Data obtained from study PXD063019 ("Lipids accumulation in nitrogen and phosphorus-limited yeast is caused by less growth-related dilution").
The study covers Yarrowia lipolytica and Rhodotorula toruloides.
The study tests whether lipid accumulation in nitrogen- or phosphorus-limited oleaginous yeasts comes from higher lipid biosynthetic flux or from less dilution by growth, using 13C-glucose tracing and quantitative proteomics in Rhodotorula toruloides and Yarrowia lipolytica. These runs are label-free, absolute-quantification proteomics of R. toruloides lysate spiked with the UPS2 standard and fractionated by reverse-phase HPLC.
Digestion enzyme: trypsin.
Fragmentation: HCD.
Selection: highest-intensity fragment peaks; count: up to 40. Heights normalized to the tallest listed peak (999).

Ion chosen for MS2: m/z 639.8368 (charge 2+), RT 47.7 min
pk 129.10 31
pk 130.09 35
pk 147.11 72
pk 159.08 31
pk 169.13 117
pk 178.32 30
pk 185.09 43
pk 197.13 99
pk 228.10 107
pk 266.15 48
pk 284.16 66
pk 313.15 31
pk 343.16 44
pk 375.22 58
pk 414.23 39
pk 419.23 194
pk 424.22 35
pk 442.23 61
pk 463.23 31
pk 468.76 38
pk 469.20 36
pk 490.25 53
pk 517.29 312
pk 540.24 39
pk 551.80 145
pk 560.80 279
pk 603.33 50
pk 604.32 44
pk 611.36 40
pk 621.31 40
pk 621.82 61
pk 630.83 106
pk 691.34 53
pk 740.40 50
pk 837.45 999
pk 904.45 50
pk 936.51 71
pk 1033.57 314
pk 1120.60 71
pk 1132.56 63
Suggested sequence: ASSPVPHLDLDK
ID confidence: almost certain
PTMs: none
Precursor error: -2.0 ppm
Matched intensity: 93%
Bonds covered: 10 of 11
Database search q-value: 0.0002
Measured neutral mass: 1277.659 Da
Stretches of unproven order: L10-D11
Peak labels: y7 (837.45); y9 (1033.57); y9 2+ (517.29); y10 2+ (560.80); y7 2+ (419.23); y10-H2O 2+ (551.80); PV-CO internal (169.13); b3-H2O (228.10); p-H2O 2+ (630.83); PV internal (197.13); y1 (147.11); y10 (1120.60); y8 (936.51); SPV internal (284.16); b11 (1132.56); b5 (442.23); y3 (375.22); PHLDLD internal (691.34); y4 (490.25); b9 (904.45); y6 (740.40); y5 (603.33); SPV-H2O internal (266.15); b4 (343.16); y11 2+ (604.32); SP internal (185.09); a5 (414.23); y8 2+ (468.76); b5-H2O (424.22); y1-NH3 (130.09); y1-H2O (129.10); PHLD internal (463.23); b2 (159.08)